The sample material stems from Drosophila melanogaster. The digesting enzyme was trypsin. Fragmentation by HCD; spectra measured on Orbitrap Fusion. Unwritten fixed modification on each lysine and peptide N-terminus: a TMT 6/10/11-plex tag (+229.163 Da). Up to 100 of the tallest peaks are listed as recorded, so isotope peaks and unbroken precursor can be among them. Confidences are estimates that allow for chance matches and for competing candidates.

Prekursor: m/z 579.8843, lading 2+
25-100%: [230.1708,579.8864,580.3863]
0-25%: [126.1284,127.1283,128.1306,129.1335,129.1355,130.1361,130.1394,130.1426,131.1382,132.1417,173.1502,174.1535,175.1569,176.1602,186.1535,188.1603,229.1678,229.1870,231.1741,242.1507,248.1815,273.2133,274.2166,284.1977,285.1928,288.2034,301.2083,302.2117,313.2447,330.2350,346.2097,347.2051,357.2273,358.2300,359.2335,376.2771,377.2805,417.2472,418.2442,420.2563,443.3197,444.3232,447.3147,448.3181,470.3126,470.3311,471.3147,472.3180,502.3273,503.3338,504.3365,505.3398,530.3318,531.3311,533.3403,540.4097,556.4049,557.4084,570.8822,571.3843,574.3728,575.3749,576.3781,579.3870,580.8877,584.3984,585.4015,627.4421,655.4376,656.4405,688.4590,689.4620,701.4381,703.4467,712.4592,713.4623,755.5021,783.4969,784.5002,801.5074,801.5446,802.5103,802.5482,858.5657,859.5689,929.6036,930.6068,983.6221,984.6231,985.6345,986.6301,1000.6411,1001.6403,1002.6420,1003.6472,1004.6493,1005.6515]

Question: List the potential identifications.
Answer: AGIIAGAK
Probability correct: 0.99

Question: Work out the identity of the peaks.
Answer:
tag reporter 126.1284
tag reporter 127.1283
tag reporter 128.1306
tag reporter 129.1335
tag reporter 129.1355
tag reporter 130.1361
tag reporter 130.1394
tag reporter 130.1426
tag reporter 131.1382
tag reporter 13C 132.1417
intact tag 230.1708
intact tag 13C 231.1741
int. IAG 242.1507
a1 273.2133
a1 13C 274.2166
int. GII 284.1977
b1 301.2083
b1 13C 302.2117
a2 330.2350
b2 358.2300
b2 13C 359.2335
y1 376.2771
y1 13C 377.2805
a3 443.3197
a3 13C 444.3232
y2 447.3147
y2 13C 448.3181
b3 471.3147
b3 13C 472.3180
y3 504.3365
y3 13C 505.3398
a4 556.4049
a4 13C 557.4084
precursor-H2O++ 570.8822
precursor-H2O++ 13C 571.3843
y4 575.3749
y4 13C 576.3781
precursor++ 579.8864
precursor++ 13C 580.3863
precursor++ 13C2 580.8877
b4 584.3984
b4 13C 585.4015
a5 627.4421
b5 655.4376
b5 13C 656.4405
y5 688.4590
y5 13C 689.4620
b6 712.4592
b6 13C 713.4623
a7 755.5021
b7 783.4969
b7 13C 784.5002
y6 801.5446
y6 13C 802.5482
y7 858.5657
y7 13C 859.5689

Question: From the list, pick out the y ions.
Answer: y1, y2, y3, y4, y5, y6 and y7.

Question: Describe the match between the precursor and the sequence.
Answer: m/z (calc) = 579.8842; error = +0.2 ppm.

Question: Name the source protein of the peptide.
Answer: Eukaryotic translation elongation factor 2 (eEF2, P13060), residues 43 to 50.

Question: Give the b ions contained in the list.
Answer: b1, b2, b3, b4, b5, b6 and b7.